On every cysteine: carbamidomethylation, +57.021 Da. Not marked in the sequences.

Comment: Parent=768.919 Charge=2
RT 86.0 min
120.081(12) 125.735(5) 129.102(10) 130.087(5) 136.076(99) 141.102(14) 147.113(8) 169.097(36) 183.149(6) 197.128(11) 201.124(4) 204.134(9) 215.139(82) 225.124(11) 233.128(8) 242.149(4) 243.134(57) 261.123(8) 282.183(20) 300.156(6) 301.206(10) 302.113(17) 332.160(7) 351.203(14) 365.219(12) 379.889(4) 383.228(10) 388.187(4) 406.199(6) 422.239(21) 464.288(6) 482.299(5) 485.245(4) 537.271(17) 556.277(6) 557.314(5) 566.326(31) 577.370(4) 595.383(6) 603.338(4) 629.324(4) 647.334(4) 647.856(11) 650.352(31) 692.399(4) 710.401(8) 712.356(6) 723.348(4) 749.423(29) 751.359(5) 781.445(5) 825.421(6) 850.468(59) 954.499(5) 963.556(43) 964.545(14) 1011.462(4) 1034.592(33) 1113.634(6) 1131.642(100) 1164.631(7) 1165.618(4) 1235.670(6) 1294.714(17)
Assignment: EIYPALTVLDAFGK
Reliability: 99%
Mods: none
Formula: C73H113N15O21
Calculated mass: 1535.8235 Da
Intensity explained: 84%
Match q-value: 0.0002
Protein: Cell division protein FtsZ (ftsZ, D8DUA3)
Organism: Segatella baroniae
Measured neutral mass: 1535.823 Da
Residues the ladder does not order: E1-I2
Peak labels: 120.081 F immonium | 129.102 y1-H2O | 130.087 y1-NH3 | 136.076 Y immonium | 141.102 PA-CO internal | 147.113 y1 | 169.097 PA internal | 201.124 TV internal | 204.134 y2 | 215.139 a2 | 225.124 b2-H2O | 233.128 YP-CO internal | 243.134 b2 | 261.123 YP internal | 282.183 PAL internal | 300.156 LDA internal | 332.160 YPA internal | 351.203 y3 | 383.228 PALT internal | 388.187 b3-H2O | 406.199 b3 | 422.239 y4 | 482.299 PALTV internal | 485.245 b4-H2O | 537.271 y5 | 556.277 b5-H2O | 557.314 y11-H2O²⁺ | 566.326 y11²⁺ | 595.383 PALTVL internal | 647.856 y12²⁺ | 650.352 y6 | 749.423 y7 | 850.468 y8 | 963.556 y9 | 1034.592 y10 | 1113.634 y11-H2O | 1131.642 y11 | 1294.714 y12

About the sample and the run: Sample species: Segatella baroniae B14. Recorded for this sample: strain: B14; material: cells; medium: M2-B. Cleaved with trypsin. For these measurements the instrument was Q Exactive HF and fragmentation was done by HCD.